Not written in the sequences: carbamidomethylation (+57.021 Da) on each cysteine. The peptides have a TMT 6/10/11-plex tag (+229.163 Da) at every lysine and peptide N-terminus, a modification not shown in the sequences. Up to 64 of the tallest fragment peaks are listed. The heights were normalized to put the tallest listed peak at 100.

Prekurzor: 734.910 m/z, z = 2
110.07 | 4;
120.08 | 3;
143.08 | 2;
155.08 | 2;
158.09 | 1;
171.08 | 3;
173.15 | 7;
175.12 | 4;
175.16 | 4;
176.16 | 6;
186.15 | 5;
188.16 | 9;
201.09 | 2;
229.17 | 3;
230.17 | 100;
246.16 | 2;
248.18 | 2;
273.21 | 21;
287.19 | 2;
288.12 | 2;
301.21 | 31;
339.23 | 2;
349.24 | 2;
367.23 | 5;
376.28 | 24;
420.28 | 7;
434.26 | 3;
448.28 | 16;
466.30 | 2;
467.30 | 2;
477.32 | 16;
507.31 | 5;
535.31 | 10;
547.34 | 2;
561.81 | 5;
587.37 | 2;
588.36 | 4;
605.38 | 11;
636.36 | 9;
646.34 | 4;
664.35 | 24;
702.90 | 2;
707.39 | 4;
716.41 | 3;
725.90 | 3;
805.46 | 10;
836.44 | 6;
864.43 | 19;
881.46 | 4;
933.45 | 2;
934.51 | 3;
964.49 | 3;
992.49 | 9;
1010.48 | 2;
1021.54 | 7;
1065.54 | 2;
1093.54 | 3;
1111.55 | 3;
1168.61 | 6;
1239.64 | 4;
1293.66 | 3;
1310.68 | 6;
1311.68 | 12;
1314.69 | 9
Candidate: AFSEAEQTK
Certainty: 99%
Modified residues: only the fixed ones; Elemental formula: C59[13C]8H107N13[15N]2O21; Share of listed intensity explained: 74%; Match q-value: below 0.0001; Source protein: eIF5-mimic protein 1 (Bzw2, Q91VK1); Residues: 142-150; Observed mass: 1467.805 Da; Order not fixed by the main ion series: A5-E6
Explained peaks:
- F immonium, 120.08
- internal EA, 201.09
- cleaved tag, 230.17
- a1, 273.21
- internal SEA, 288.12
- b1, 301.21
- y1, 376.28
- a2, 420.28
- b2, 448.28
- y2, 477.32
- a3, 507.31
- b3, 535.31
- y3-H2O, 587.37
- y3-NH3, 588.36
- y3, 605.38
- a4, 636.36
- b4-H2O, 646.34
- b4, 664.35
- y4-H2O, 716.41
- parent-H2O^2, 725.90
- y5, 805.46
- a6, 836.44
- b6, 864.43
- y6, 934.51
- a7, 964.49
- b7, 992.49
- y7, 1021.54
- a8, 1065.54
- b8, 1093.54
- y8, 1168.61

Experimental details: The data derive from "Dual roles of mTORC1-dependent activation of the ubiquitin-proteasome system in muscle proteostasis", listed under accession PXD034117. Species of origin: Mus musculus. Conditions of this sample: material: skeletal muscle. Proteins were cut into peptides with trypsin. Mass spectrometer: Q Exactive HF.